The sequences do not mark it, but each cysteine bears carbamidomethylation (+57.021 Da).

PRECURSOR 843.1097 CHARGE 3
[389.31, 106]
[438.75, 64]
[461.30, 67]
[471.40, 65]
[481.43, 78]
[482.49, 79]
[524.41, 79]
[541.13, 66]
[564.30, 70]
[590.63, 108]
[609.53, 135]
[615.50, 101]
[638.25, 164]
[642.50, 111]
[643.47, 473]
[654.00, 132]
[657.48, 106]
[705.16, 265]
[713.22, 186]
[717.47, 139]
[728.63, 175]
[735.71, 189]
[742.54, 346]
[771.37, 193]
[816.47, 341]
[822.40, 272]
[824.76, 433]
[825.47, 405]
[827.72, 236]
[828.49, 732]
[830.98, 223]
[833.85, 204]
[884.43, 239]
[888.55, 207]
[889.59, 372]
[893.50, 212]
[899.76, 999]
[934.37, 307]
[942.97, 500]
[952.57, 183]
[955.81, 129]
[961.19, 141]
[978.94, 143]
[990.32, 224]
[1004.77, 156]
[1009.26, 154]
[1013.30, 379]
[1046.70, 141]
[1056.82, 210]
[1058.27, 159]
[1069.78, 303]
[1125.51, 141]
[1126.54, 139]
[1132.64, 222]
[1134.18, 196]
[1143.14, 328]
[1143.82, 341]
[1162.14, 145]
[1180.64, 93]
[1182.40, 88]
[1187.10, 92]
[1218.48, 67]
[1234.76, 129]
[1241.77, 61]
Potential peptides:
1) DLSDK(+8.01)VIVTNSIDETFVPYVEK(+8.01) (confidence 90%)
Modifications: a heavy SILAC label on K5 and a heavy SILAC label on K22
Elemental formula: C101[13C]12H179N21[15N]4O39
Calculated monoisotopic mass: 2526.3076 Da
Error: -0.1 ppm
Backbone bonds with an ion: 8 of 21
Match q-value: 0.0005
Protein: Pyruvate kinase (pyk, Q99TG5)
Residues: 504-525
Taxon: Staphylococcus aureus
Neutral mass: 2526.307 Da
Assigned peaks:
ion	m/z
y5	643.47
y6 +V	742.54
y7 +F	889.59
y10 +DET	1234.76
y14++	825.47
b11	1180.64
b13++ +ID	705.16
b16++ +ETF	893.50
b17++ +V	942.97
b21++	1187.10

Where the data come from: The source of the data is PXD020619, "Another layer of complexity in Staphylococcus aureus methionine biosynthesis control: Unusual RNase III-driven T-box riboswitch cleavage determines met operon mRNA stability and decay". Organism(s): Staphylococcus aureus subsp. aureus str. Newman. Conditions of this sample: strain: Newman; material: cells; medium: chemically defined medium without methionine; treatment: methionine addition after methionine deprivation; dose: 10 mM methionine. Digest: trypsin. Fragment masses are of low resolution, good to about 0.5 m/z.